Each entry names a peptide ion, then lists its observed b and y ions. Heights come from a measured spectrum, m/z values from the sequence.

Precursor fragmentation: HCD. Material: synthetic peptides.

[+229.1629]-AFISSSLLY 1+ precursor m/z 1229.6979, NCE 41
301.21 : 100 "b1"
448.28 : 97 "b2"
561.36 : 34 "b3"
648.39 : 30 "b4"
735.42 : 20 "b5"
822.46 : 12 "b6"
935.54 : 1 "b7"

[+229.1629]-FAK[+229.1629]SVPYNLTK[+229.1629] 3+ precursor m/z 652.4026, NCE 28
376.28 : 20 "y1"
377.24 : 7 "b1"
403.27 : 9 "b3^2"
446.79 : 53 "b4^2"
448.28 : 4 "b2"
477.32 : 33 "y2"
496.32 : 100 "b5^2"
544.85 : 3 "b6^2"
590.41 : 15 "y3"
626.38 : 14 "b7^2"
683.40 : 23 "b8^2"
704.45 : 26 "y4"
739.94 : 10 "b9^2"
754.47 : 3 "y9^2"
789.98 : 8 "y10^2"
790.47 : 10 "b10^2"
805.53 : 6 "b3"
867.51 : 12 "y5"
892.57 : 13 "b4"
964.57 : 74 "y6"
991.63 : 15 "b5"
1063.63 : 3 "y7"
1150.67 : 4 "y8"
1251.75 : 1 "b7"
1365.79 : 2 "b8"

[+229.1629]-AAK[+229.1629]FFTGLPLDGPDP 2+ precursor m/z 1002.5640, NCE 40
116.07 : 17 "y1"
231.10 : 14 "y2"
301.21 : 14 "b1"
328.15 : 11 "y3"
372.24 : 9 "b2"
591.36 : 100 "b7^2"
613.28 : 3 "y6"
647.90 : 42 "b8^2"
696.43 : 4 "b9^2"
710.34 : 6 "y7"
729.50 : 33 "b3"
752.97 : 3 "b10^2"
810.48 : 11 "b11^2"
876.57 : 24 "b4"
1023.64 : 19 "b5"
1124.69 : 15 "b6"
1181.71 : 38 "b7"
1294.79 : 15 "b8"

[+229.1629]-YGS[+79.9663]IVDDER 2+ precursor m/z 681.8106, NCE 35
175.12 : 21 "y1"
304.16 : 100 "y2"
393.23 : 9 "b1"
419.19 : 19 "y3"
450.26 : 5 "b2"
534.22 : 4 "y4"
746.37 : 5 "y6"
829.41 : 2 "b5"
944.43 : 2 "b6"
1059.46 : 4 "b7"

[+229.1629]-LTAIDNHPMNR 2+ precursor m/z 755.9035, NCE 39
175.12 : 31 "y1"
289.16 : 7 "y2"
343.25 : 53 "b1"
420.20 : 3 "y3"
444.30 : 37 "b2"
497.78 : 10 "b7^2"
515.34 : 36 "b3"
517.26 : 56 "y4"
628.42 : 17 "b4"
654.31 : 18 "y5"
668.85 : 4 "b10^2"
743.45 : 74 "b5"
768.36 : 100 "y6"
857.49 : 46 "b6"
883.38 : 12 "y7"
994.55 : 15 "b7"
996.47 : 10 "y8"
1067.51 : 16 "y9"
1168.55 : 25 "y10"

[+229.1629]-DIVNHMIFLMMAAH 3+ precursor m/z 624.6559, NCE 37
156.08 : 73 "y1"
227.11 : 21 "y2"
298.15 : 13 "y3"
345.20 : 8 "b1"
404.73 : 97 "b5^2"
429.19 : 9 "y4"
458.28 : 14 "b2"
470.25 : 45 "b6^2"
526.79 : 37 "b7^2"
557.35 : 19 "b3"
560.23 : 8 "y5"
600.33 : 35 "b8^2"
656.87 : 19 "b9^2"
671.39 : 100 "b4"
673.32 : 4 "y6"
722.39 : 3 "b10^2"
808.45 : 12 "b5"
820.38 : 9 "y7"
933.47 : 6 "y8"
939.49 : 2 "b6"
1064.51 : 1 "y9"

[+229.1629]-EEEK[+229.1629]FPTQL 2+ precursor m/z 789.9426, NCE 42
132.10 : 6 "y1"
260.16 : 14 "y2"
359.21 : 77 "b1"
361.21 : 8 "y3"
458.26 : 26 "y4"
487.78 : 73 "b4^2"
488.26 : 78 "b2"
561.32 : 73 "b5^2"
605.33 : 12 "y5"
609.84 : 14 "b6^2"
617.30 : 100 "b3"
660.37 : 26 "b7^2"
724.40 : 14 "b8^2"
962.59 : 8 "y6"
974.56 : 19 "b4"
1091.63 : 4 "y7"
1121.62 : 10 "b5"

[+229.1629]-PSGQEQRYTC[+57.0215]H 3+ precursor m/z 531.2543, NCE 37
156.08 : 100 "y1"
316.11 : 13 "y2"
414.26 : 5 "b2"
432.69 : 7 "y6^2"
471.28 : 11 "b3"
506.77 : 20 "b7^2"
588.30 : 7 "b8^2"
599.34 : 13 "b4"
638.83 : 17 "b9^2"
718.84 : 29 "b10^2"
728.38 : 16 "b5"
856.44 : 4 "b6"

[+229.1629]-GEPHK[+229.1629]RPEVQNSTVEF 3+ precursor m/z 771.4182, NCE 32
166.09 : 64 "y1"
287.19 : 5 "b1"
295.13 : 23 "y2"
394.20 : 9 "y3"
416.23 : 64 "b2"
504.31 : 5 "b5^2"
582.36 : 23 "b6^2"
650.35 : 5 "b4"
695.40 : 18 "b8^2"
744.94 : 14 "b9^2"
808.97 : 18 "b10^2"
865.99 : 27 "b11^2"
909.50 : 32 "b12^2"
949.01 : 27 "y14^2"
960.03 : 100 "b13^2"
1009.56 : 64 "b14^2"
1074.08 : 50 "b15^2"

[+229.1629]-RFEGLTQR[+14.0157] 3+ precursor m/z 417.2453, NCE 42
189.13 : 100 "y1"
193.64 : 35 "b1^2"
209.62 : 2 "y3^2"
267.17 : 4 "b2^2"
317.19 : 34 "y2"
331.69 : 25 "b3^2"
360.21 : 30 "b4^2"
386.27 : 7 "b1"
416.75 : 11 "b5^2"
418.24 : 76 "y3"
467.27 : 6 "b6^2"
531.32 : 12 "y4"
533.34 : 3 "b2"
588.35 : 30 "y5"
662.38 : 5 "b3"
717.39 : 9 "y6"
719.40 : 10 "b4"
832.49 : 2 "b5"
864.46 : 7 "y7"

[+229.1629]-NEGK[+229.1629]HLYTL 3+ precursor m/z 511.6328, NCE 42
132.10 : 3 "y1"
233.15 : 7 "y2"
344.21 : 5 "b1"
444.27 : 100 "b4^2"
473.26 : 6 "b2"
512.80 : 69 "b5^2"
530.28 : 2 "b3"
569.34 : 5 "b6^2"

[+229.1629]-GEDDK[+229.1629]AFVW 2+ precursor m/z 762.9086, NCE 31
205.10 : 5 "y1"
287.19 : 3 "b1"
304.17 : 3 "y2"
416.23 : 6 "b2"
502.28 : 11 "b5^2"
531.26 : 28 "b3"
537.80 : 25 "b6^2"
611.33 : 100 "b7^2"
646.29 : 43 "b4"
660.86 : 94 "b8^2"
879.53 : 28 "y5"
994.56 : 18 "y6"
1074.58 : 3 "b6"
1109.58 : 4 "y7"
1221.65 : 3 "b7"